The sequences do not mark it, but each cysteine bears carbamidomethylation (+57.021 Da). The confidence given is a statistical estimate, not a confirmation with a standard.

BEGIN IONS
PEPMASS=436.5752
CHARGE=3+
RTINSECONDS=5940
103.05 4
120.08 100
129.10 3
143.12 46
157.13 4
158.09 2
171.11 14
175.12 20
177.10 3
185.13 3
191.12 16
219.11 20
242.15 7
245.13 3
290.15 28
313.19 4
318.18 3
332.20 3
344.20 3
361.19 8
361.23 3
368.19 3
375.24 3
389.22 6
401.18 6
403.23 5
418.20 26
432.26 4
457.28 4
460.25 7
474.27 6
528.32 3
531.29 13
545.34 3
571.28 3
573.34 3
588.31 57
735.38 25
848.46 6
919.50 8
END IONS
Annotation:
175.12 → y1 +R
290.15 → y2 +D
418.20 → y3 +Q
531.29 → y4 +L
588.31 → y5 +G
735.38 → y6 +F
368.19 → y6++
848.46 → y7 +L
919.50 → y8 +A
171.11 → b2 +AV
242.15 → b3 +A
389.22 → b4 +F
460.25 → b5 +A
573.34 → b6 +L
158.09 → y1-NH3
401.18 → y3-NH3
571.28 → y5-NH3
143.12 → a2
361.23 → a4
432.26 → a5
545.34 → a6
157.13 → int(AL-CO)
185.13 → int(AL)
191.12 → int(AF-CO)
219.11 → int(AF)
318.18 → int(VAF)
332.20 → int(FAL)
403.23 → int(AFAL)
120.08 → imm F
Candidate: AVAFALFGLQDR - almost certain, 99%
PTMs: none; Theoretical neutral mass: 1306.7034 Da; Precursor mass error: +0.3 ppm; Intensity explained: 91%; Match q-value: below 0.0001; Order not shown by the fragments: A1-V2

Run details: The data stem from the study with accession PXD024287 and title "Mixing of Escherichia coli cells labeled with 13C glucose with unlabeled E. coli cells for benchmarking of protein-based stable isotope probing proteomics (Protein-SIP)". The sample material stems from Escherichia coli. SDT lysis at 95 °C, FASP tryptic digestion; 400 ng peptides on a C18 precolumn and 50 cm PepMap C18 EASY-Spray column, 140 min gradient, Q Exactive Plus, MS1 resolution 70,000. Sample conditions: strain: K-12; material: cell pellet; medium: M9 minimal medium with glucose. Proteolysis was carried out with trypsin. Fragmentation: HCD; instrument: Q Exactive Plus.